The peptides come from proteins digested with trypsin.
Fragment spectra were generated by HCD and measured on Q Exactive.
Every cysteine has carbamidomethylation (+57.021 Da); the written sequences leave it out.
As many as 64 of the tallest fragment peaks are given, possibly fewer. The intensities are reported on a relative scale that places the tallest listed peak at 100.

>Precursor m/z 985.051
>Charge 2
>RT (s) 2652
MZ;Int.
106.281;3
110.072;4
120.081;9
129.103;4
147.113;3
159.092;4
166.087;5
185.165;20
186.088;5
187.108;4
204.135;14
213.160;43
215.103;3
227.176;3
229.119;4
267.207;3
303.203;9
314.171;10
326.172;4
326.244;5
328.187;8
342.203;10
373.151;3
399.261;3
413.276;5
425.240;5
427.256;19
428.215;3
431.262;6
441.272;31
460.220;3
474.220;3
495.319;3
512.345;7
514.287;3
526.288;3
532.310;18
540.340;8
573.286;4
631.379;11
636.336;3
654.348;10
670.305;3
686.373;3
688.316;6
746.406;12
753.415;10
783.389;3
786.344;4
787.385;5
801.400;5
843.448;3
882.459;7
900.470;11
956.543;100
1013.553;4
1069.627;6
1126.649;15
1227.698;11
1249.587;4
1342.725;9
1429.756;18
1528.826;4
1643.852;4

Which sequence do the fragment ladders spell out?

The neutral mass of the precursor (m/z 985.051, 2+) is 1968.087 Da.

Stepping through the y ions from the C-terminus, beginning from water plus a proton (19.018):
y1 147.113: +128.095 = K
y2 204.135: +57.022 = G
y3 303.203: +99.068 = V
y4 431.262: +128.059 = Q
y5 532.310: +101.048 = T
y6 631.379: +99.069 = V
y7 746.406: +115.027 = D
y9 956.543: +210.137 = possibly L/I + P
y10 1069.627: +113.084 = L/I
y11 1126.649: +57.022 = G
y12 1227.698: +101.049 = T
y13 1342.725: +115.027 = D
y14 1429.756: +87.031 = S
y15 1528.826: +99.070 = V
y16 1643.852: +115.026 = D
Final y -> MH+: 325.24 = a stretch that the mass alone does not identify

Here is the b series, read from the N-terminus and starting from a proton (1.007):
b2 213.160: +212.153 = possibly L/I + V
b3 326.244: +113.084 = L/I
b4 441.272: +115.028 = D
b5 540.340: +99.068 = V
b(n) 843.448: +303.108 = a stretch that the mass alone does not identify
b(n) 900.470: +57.022 = G
b(n) 1013.553: +113.083 = L/I

So far the sequence reads <gap 212.153>LDVSDTGL<gap 210.137>DVTQVGK, with masses in place of the unread parts. L is written for L/I.

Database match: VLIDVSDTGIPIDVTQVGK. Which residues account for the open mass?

VL weighs 212.152, for the gap of 212.153.
PI weighs 210.137, for the gap of 210.137.
Calculated mass 1968.078 Da; observed 1968.087 Da.

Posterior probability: 99%
Peaks accounted for:
129.103 y1-H2O+
147.113 y1+
185.165 a2+
187.108 y2-NH3+
204.135 y2+
213.160 b2+
215.103 internal DV
227.176 internal LI
229.119 internal ID
303.203 y3+
326.172 internal PID
326.244 b3+
328.187 internal IDV
342.203 internal LID
413.276 a4+
425.240 internal PIDV
431.262 y4+
441.272 b4+
512.345 a5+
526.288 internal PIDVT
532.310 y5+
540.340 b5+
631.379 y6+
654.348 internal PIDVTQ
746.406 y7+
843.448 b8+
882.459 b9-H2O+
900.470 b9+
956.543 y9+
1013.553 b10+
1069.627 y10+
1126.649 y11+
1227.698 y12+
1342.725 y13+
1429.756 y14+
1528.826 y15+
1643.852 y16+